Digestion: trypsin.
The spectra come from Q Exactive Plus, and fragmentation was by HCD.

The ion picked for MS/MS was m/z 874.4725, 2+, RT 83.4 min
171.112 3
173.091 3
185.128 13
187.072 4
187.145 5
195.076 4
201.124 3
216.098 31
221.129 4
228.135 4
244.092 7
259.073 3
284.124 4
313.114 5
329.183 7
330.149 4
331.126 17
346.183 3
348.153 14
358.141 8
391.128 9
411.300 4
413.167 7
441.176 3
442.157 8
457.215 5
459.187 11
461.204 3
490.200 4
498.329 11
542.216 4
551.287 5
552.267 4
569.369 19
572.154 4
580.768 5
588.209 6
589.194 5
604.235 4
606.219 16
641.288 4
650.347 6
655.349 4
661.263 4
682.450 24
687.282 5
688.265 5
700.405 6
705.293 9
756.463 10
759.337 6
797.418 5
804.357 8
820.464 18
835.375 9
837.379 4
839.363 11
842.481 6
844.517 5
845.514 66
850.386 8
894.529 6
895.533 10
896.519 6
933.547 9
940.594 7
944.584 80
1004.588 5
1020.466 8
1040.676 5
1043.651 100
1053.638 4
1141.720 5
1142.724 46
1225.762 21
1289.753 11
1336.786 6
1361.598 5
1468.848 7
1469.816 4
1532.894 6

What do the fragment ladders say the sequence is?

Converting the precursor at m/z 874.4725 (2+) to neutral mass gives 1746.930 Da.

Here is the y series, read from the C-terminus and starting from water plus a proton (19.018):
y1 185.128: +166.110 = R(+10.01)
y3 411.300: +226.172 = possibly L/I + L/I
y4 498.329: +87.029 = S
y5 569.369: +71.040 = A
y6 682.450: +113.081 = L/I
y7 845.514: +163.064 = Y
y8 944.584: +99.070 = V
y9 1043.651: +99.067 = V
y10 1142.724: +99.073 = V
y11 1289.753: +147.029 = M(+15.99)
Subtract the last y ion from the whole peptide (MH+): 458.18 = an open gap

b-ion ladder, read starting at the N-terminus, from a single proton (1.007):
b2 216.098: +215.091 = a gap (could be N + T, or Q + S, in either order)
b3 331.126: +115.028 = D
b4 459.187: +128.061 = Q
b5 606.219: +147.032 = M(+15.99)
b6 705.293: +99.074 = V
b7 804.357: +99.064 = V

Reading, N- to C-terminus: (215.091 Da)DQM[Oxidation]VVVYLAS(226.172 Da)R[Label:13C(6)15N(4)] (unresolved stretches are given as masses). Leu and Ile weigh the same, so both are written L.

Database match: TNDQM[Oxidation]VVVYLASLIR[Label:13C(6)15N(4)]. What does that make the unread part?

TN accounts for the 215.091 gap (calc. 215.091).
LI accounts for the 226.172 gap (calc. 226.168).
Total: 1746.921 Da calculated, 1746.930 Da from the precursor.

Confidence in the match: 99%
Identified fragments: [(1043.651, "y9"), (944.584, "y8"), (845.514, "y7"), (1142.724, "y10"), (216.098, "b2"), (682.450, "y6"), (1225.762, "y11-CH4SO"), (569.369, "y5"), (331.126, "b3"), (606.219, "b5"), (185.128, "y1"), (498.329, "y4"), (1289.753, "y11"), (459.187, "b4"), (391.128, "internal DQM[Oxidation]"), (705.293, "b6"), (804.357, "b7"), (442.157, "b4-NH3"), (1468.848, "y13-CH4SO"), (244.092, "internal DQ"), (588.209, "b5-H2O"), (700.405, "y12-H2O²⁺"), (313.114, "b3-H2O"), (688.265, "b6-NH3"), (687.282, "b6-H2O"), (589.194, "b5-NH3"), (641.288, "b6-CH4SO"), (411.300, "y3"), (490.200, "internal DQM[Oxidation]V"), (441.176, "b4-H2O"), (201.124, "internal SL"), (346.183, "internal M[Oxidation]VV")]